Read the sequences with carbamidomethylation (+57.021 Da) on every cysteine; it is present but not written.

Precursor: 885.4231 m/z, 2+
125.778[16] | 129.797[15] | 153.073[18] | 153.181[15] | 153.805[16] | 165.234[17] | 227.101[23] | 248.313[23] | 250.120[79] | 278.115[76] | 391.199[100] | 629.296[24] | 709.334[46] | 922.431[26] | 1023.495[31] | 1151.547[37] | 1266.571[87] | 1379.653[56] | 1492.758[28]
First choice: NYILDQTNVYGS(fo)AQR 80%
Neutral mass: 1768.832 Da
Assigned peaks:
a2 250.12
b2 278.12
b3 391.20
y6 709.33
y8 922.43
y9 1023.50
y10 1151.55
y11 1266.57
y12 1379.65
y13 1492.76

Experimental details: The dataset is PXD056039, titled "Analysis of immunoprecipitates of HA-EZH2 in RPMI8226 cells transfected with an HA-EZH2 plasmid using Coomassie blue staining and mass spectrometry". The sample under study is from Homo sapiens. Sample conditions: strain: RPMI8226; material: myeloma cell line immunoprecipitate; genotype: transfected with HA-EZH2 plasmid; treatment: anti-HA immunoprecipitation (bait HA-EZH2); extract: anti-HA immunoprecipitate, SDS-PAGE gel band, trypsin digest. Digested with trypsin. For these measurements the instrument was LTQ Orbitrap and fragmentation was done by HCD.